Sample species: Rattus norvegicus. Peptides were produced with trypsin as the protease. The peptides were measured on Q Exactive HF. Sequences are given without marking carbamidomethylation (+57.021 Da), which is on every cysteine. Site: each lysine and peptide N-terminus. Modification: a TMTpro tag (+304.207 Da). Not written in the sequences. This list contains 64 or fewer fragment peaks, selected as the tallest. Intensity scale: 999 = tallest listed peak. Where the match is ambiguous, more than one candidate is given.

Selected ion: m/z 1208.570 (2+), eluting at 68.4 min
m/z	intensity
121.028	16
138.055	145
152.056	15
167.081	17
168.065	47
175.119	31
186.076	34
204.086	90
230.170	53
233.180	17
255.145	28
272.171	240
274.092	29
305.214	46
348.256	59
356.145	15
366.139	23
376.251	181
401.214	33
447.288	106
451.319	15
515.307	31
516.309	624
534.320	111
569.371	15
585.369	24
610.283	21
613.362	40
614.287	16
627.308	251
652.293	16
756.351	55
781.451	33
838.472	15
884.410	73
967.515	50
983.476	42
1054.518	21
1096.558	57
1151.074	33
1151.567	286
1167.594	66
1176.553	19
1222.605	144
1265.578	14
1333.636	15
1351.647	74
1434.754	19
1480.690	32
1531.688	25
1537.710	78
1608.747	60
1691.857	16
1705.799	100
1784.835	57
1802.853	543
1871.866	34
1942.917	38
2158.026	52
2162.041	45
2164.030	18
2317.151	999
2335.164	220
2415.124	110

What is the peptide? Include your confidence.
AAS[Phospho]PPAGEEAPAVQEPEEPR (confidence 0.99)

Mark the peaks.
175.119 (y1); 255.145 (y2-NH3); 272.171 (y2); 305.214 (whole tag); 348.256 (a1); 356.145 (int(EPE)); 376.251 (b1); 401.214 (y3); 447.288 (b2); 516.309 (b3-H3PO4); 610.283 (y5-NH3); 613.362 (b4-H3PO4); 614.287 (b3); 627.308 (y5); 756.351 (y6); 781.451 (b6-H3PO4); 838.472 (b7-H3PO4); 884.410 (y7); 967.515 (b8-H3PO4); 983.476 (y8); 1054.518 (y9); 1096.558 (b9-H3PO4); 1151.567 (y10); 1167.594 (b10-H3PO4); 1222.605 (y11); 1265.578 (b10); 1333.636 (y12-H2O); 1351.647 (y12); 1434.754 (b13-H3PO4); 1480.690 (y13); 1537.710 (y14); 1608.747 (y15); 1691.857 (b15-H3PO4); 1705.799 (y16); 1784.835 (y17-H2O); 1802.853 (y17); 1871.866 (y18-H3PO4); 1942.917 (y19-H3PO4)

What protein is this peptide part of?
Farnesyl diphosphate synthase (Rusc1, A0A8I5Y687), residues 424 to 443.

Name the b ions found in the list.
b1, b2, b3 and b10.